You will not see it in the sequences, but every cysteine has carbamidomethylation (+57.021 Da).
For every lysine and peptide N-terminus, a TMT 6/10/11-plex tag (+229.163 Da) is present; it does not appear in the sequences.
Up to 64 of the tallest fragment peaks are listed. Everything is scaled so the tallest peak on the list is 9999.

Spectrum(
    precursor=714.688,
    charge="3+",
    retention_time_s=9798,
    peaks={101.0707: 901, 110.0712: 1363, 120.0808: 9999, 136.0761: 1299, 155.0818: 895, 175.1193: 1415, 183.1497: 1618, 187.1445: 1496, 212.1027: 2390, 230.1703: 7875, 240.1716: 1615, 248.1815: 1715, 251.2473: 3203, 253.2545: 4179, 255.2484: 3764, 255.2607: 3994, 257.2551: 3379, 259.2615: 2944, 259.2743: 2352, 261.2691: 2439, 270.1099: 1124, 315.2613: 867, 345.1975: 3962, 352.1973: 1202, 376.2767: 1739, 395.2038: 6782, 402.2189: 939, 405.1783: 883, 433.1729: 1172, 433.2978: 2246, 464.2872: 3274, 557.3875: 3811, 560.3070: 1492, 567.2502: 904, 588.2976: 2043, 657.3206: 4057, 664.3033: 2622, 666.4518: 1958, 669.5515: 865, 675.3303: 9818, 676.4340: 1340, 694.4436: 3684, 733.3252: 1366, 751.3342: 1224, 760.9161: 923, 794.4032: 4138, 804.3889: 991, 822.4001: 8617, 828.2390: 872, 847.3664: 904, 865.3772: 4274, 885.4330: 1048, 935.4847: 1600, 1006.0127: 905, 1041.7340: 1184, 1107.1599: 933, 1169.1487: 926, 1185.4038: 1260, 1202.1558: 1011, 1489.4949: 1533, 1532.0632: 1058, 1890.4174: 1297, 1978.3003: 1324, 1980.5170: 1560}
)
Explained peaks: 101.0707 [immonium Q], 120.0808 [immonium F], 136.0761 [immonium Y], 155.0818 [int(PG)], 175.1193 [y1+], 230.1703 [whole tag], 270.1099 [int(PGD)], 345.1975 [b1+], 395.2038 [y3+], 402.2189 [b2+], 433.1729 [int(PGDY)], 560.3070 [a3+], 567.2502 [y5+], 588.2976 [b3+], 657.3206 [b4-H2O+], 664.3033 [y6+], 675.3303 [b4+], 733.3252 [y7-H2O+], 751.3342 [y7+], 794.4032 [a5+], 804.3889 [b5-H2O+], 822.4001 [b5+], 847.3664 [y8-H2O+], 865.3772 [y8+], 935.4847 [b6+]
Best hit: N(deam)GWSFIQTINSPGDYGR
Probability correct: 0.99
PTMs: deamidation on N1
Theoretical neutral mass: 2141.0381 Da
Bond coverage: 12 of 16

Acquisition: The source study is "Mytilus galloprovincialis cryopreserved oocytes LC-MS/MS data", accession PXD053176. organism=Mytilus galloprovincialis. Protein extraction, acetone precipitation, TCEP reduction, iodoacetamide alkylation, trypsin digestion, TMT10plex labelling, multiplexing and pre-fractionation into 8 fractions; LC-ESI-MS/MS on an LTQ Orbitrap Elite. Experimental condition: material: oocytes; multiplexed conditions: seawater control, DMSO 1.5 M, ethylene glycol 1.5 M, each cryoprotectant with flash freezing or monitored slow freezing; fraction: 5. Digested with trypsin. Recorded on LTQ Orbitrap Elite.